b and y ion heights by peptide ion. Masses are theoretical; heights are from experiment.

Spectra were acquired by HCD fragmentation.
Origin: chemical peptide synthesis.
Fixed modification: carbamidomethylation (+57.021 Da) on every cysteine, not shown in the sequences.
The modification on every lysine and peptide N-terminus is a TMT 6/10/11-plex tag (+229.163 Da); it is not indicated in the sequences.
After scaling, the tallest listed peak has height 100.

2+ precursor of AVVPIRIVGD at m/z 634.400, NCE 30
301.207,47 <b1+>
400.276,89 <b2+>
433.295,46 <b6++>
489.837,16 <b7++>
499.344,100 <b3+>
539.371,31 <b8++>
567.882,48 <b9++>
709.481,14 <b5+>
769.457,68 <y7+>
868.525,68 <y8+>
967.594,37 <y9+>

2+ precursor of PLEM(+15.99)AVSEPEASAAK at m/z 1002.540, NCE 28
327.223,2 <b1+>
376.276,49 <y1+>
440.307,24 <b2+>
447.313,26 <y2+>
518.350,17 <y3+>
569.350,46 <b3+>
605.382,18 <y4+>
676.419,22 <y5+>
716.385,13 <b4+>
787.422,19 <b5+>
805.462,2 <y6+>
886.491,37 <b6+>
902.514,100 <y7+>
973.523,12 <b7+>
1031.557,16 <y8+>
1102.565,43 <b8+>
1118.589,41 <y9+>
1217.657,15 <y10+>
1288.695,11 <y11+>
1328.661,4 <b10+>
1399.698,3 <b11+>
1435.730,7 <y12+>
1564.773,5 <y13+>
1628.804,4 <b14+>

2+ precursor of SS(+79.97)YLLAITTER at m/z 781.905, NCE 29
175.119,87 <y1+>
304.162,7 <y2+>
317.202,35 <b1+>
405.209,14 <y3+>
484.201,59 <b2+>
506.257,37 <y4+>
619.341,25 <y5+>
647.264,5 <b3+>
690.378,54 <y6+>
760.348,48 <b4+>
803.462,53 <y7+>
873.432,35 <b5+>
916.546,24 <y8+>
944.469,29 <b6+>
1057.553,31 <b7+>
1079.609,100 <y9+>

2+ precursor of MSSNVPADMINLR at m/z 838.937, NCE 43
175.119,67 <y1+>
288.203,16 <y2+>
361.211,40 <b1+>
402.246,10 <y3+>
448.243,24 <b2+>
515.330,8 <y4+>
535.275,25 <b3+>
646.370,85 <y5+>
649.318,100 <b4+>
748.386,50 <b5+>
761.397,3 <y6+>
832.435,2 <y7+>
916.476,1 <b7+>
929.487,17 <y8+>
1028.556,4 <y9+>
1031.503,19 <b8+>
1142.599,2 <y10+>
1162.543,2 <b9+>
1229.631,1 <y11+>
1316.663,4 <y12+>

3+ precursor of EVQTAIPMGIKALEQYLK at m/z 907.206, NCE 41
359.213,84 <b1+>
376.276,56 <y1+>
458.281,43 <b2+>
489.360,30 <y2+>
586.340,48 <b3+>
652.423,20 <y3+>
687.387,60 <b4+>
725.955,4 <y8++>
758.425,100 <b5+>
780.482,20 <y4+>
811.008,6 <y10++>
813.986,13 <b11++>
849.505,4 <b12++>
871.509,60 <b6+>
906.047,4 <b13++>
909.524,15 <y5+>
925.055,29 <y12++>
970.568,6 <b14++>
1022.608,10 <y6+>
1034.597,4 <b15++>
1093.646,12 <y7+>

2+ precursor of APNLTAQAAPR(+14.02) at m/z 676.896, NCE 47
189.135,51 <y1+>
286.187,29 <y2+>
301.207,100 <b1+>
314.182,2 <y6++>
357.224,11 <y3+>
398.260,6 <b2+>
428.262,11 <y4+>
512.303,59 <b3+>
556.320,5 <y5+>
625.387,27 <b4+>
627.357,10 <y6+>
726.435,21 <b5+>
728.405,9 <y7+>
797.472,16 <b6+>
841.489,4 <y8+>
925.530,9 <b7+>
955.532,4 <y9+>
996.568,3 <b8+>
1052.585,10 <y10+>

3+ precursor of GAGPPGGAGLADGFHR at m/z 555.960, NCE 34
120.081,2 <imm(F)>
175.119,14 <y1+>
258.638,5 <y4++>
312.178,6 <y2+>
316.151,2 <y5++>
351.670,8 <y6++>
358.229,6 <b2+>
408.212,5 <y7++>
415.250,100 <b3+>
436.722,6 <y8++>
459.246,3 <y3+>
472.241,5 <y9++>
500.752,2 <y10++>
512.303,12 <b4+>
516.268,43 <y4+>
577.789,2 <y12++>
631.295,30 <y5+>
666.377,12 <b6+>
702.332,57 <y6+>
723.399,44 <b7+>
794.436,10 <b8+>
815.416,10 <y7+>
851.457,42 <b9+>
872.437,22 <y8+>
943.474,6 <y9+>
964.541,2 <b10+>
1000.496,3 <y10+>
1057.517,8 <y11+>
1154.570,8 <y12+>

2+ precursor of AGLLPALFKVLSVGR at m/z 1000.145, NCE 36
175.119,7 <y1+>
232.140,3 <y2+>
301.207,18 <b1+>
331.209,2 <y3+>
358.229,20 <b2+>
418.241,6 <y4+>
471.313,80 <b3+>
494.329,1 <y7++>
531.325,4 <y5+>
584.397,80 <b4+>
630.393,5 <y6+>
681.450,2 <b5+>
685.452,3 <b9++>
708.450,20 <y11++>
734.986,5 <b10++>
752.487,5 <b6+>
764.992,9 <y12++>
791.528,6 <b11++>
821.534,2 <y13++>
835.044,7 <b12++>
850.045,4 <y14++>
865.571,6 <b7+>
884.579,6 <b13++>
913.089,5 <b14++>
987.651,4 <y7+>
1012.639,4 <b8+>
1134.720,7 <y8+>
1247.804,5 <y9+>
1318.841,5 <y10+>
1369.897,3 <b9+>
1415.894,100 <y11+>
1468.966,3 <b10+>
1528.978,17 <y12+>
1582.050,3 <b11+>
1642.062,3 <y13+>
1699.083,10 <y14+>

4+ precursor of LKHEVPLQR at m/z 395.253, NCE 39
175.119,21 <y1+>
257.161,13 <y4++>
279.862,8 <b3+++>
303.178,13 <y2+>
322.876,9 <b4+++>
343.254,7 <b1+>
350.760,74 <b2++>
355.899,2 <b5+++>
416.262,24 <y3+>
419.289,100 <b3++>
483.810,49 <b4++>
513.314,65 <y4+>
533.345,3 <b5++>
612.383,2 <y5+>
700.512,2 <b2+>

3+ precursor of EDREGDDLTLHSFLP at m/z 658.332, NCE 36
116.071,7 <y1+>
229.155,4 <y2+>
466.220,8 <b6++>
474.240,1 <b2+>
523.733,17 <b7++>
580.275,5 <b8++>
630.799,41 <b9++>
687.341,100 <b10++>
755.870,11 <b11++>
799.386,6 <b12++>
1046.459,1 <b7+>
1260.591,2 <b9+>
1373.675,2 <b10+>

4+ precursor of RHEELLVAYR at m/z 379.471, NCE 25
175.119,13 <y1+>
205.113,3 <y3++>
254.648,3 <y4++>
261.143,2 <b4+++>
262.169,1 <b2++>
326.690,3 <b3++>
338.182,20 <y2+>
391.211,52 <b4++>
409.219,73 <y3+>
447.753,93 <b5++>
504.295,100 <b6++>
508.288,27 <y4+>
553.830,11 <b7++>
621.372,1 <y5+>
781.415,2 <b4+>
894.500,5 <b5+>
1007.584,1 <b6+>

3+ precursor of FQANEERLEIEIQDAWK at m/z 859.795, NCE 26
376.276,48 <y1+>
377.239,17 <b1+>
505.297,15 <b2+>
552.785,17 <b7++>
562.355,32 <y2+>
576.334,8 <b3+>
609.327,3 <b8++>
633.392,92 <y3+>
673.849,33 <b9++>
690.377,10 <b4+>
730.391,12 <b10++>
748.419,28 <y4+>
794.912,45 <b11++>
815.462,15 <y11++>
819.420,42 <b5+>
851.454,23 <b12++>
876.478,32 <y5+>
879.983,47 <y12++>
915.483,18 <b13++>
944.504,2 <y13++>
948.462,15 <b6+>
972.997,100 <b14++>
989.562,22 <y6+>
1001.526,8 <y14++>
1008.515,27 <b15++>
1037.044,17 <y15++>
1101.074,17 <y16++>
1101.555,33 <b16++>
1118.604,15 <y7+>
1231.688,12 <y8+>
1360.731,5 <y9+>
1473.815,5 <y10+>
1588.817,5 <b11+>
1944.986,5 <b14+>

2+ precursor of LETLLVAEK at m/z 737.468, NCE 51
343.254,54 <b1+>
376.276,24 <y1+>
472.297,100 <b2+>
505.318,9 <y2+>
573.345,79 <b3+>
576.355,12 <y3+>
675.424,4 <y4+>
686.429,37 <b4+>
788.508,2 <y5+>
799.513,12 <b5+>
898.581,2 <b6+>